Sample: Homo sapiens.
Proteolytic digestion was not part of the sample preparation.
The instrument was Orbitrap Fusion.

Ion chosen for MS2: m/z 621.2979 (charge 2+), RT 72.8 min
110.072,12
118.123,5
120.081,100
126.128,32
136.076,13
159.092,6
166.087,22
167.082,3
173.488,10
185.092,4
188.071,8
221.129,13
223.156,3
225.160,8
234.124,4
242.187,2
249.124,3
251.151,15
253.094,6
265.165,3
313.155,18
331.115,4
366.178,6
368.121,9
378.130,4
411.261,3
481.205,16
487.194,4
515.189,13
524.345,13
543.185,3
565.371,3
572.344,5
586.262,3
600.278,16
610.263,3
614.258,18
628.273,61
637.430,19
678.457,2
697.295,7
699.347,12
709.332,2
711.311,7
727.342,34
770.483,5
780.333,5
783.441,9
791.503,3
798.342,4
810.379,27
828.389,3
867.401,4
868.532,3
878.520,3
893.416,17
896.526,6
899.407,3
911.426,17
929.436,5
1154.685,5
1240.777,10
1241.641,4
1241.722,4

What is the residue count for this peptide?
The peptide has 10 residues.

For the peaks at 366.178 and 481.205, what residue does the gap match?
Between the peaks lies a gap of 115.027, matching aspartate (D), for which the residue mass is 115.027.

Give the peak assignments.
166.087 is y1+, 313.155 is y2+, 251.151 is b2+, 366.178 is b3+, 481.205 is b4+, 628.273 is b5+, 727.342 is b6+, 828.389 is b7+, 929.436 is b8+, 610.263 is b5-H2O+, 709.332 is b6-H2O+, 810.379 is b7-H2O+, 911.426 is b8-H2O+, 223.156 is a2+, 600.278 is a5+, 699.347 is a6+, 221.129 is TF-CO internal, 249.124 is TF internal, 253.094 is HD internal, 368.121 is HDD internal, 378.130 is DDF internal, 515.189 is HDDF internal, 110.072 is immonium H, 120.081 is immonium F

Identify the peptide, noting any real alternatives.
IHDDFVTTFF, 0.99

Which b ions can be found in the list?
b2, b3, b4, b5, b6, b7 and b8.

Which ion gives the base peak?
Ion: immonium F. m/z: 120.081. Corresponds to the immonium ion of phenylalanine.

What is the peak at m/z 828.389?
It is b7+ at m/z 828.389: the first 7 residues (IHDDFVT), charge 1+.

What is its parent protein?
Adipocyte enhancer-binding protein 1 (AEBP1, Q8IUX7), residues 466 to 475.